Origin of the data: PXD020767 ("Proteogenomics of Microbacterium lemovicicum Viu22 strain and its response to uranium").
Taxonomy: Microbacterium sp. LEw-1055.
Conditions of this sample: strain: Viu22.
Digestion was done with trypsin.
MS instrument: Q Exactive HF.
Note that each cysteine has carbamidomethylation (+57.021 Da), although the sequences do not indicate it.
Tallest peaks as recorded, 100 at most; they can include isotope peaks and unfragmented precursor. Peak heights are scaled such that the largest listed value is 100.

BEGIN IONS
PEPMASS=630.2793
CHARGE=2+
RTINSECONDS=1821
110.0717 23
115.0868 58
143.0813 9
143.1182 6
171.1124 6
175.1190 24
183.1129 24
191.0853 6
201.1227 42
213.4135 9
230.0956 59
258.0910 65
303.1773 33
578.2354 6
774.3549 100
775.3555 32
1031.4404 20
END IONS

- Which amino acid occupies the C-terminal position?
  Residue: arginine (R).

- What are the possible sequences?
  EVPCPVCDGAR 99%

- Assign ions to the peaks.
  175.1190 y1+, 303.1773 y3+, 578.2354 y5+, 774.3549 y7+, 1031.4404 y9+, 201.1227 a2+, 230.0956 int PC-CO, 258.0910 int PC, 775.3555 y7+ 13C

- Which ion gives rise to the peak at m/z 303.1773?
  The peak at m/z 303.1773 belongs to y3+, i.e. the last 3 residues (GAR), charge 1+.

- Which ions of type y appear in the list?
  y1, y3, y5, y7 and y9.

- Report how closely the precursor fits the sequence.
  Error +0.5 ppm vs. calculated m/z 630.2790.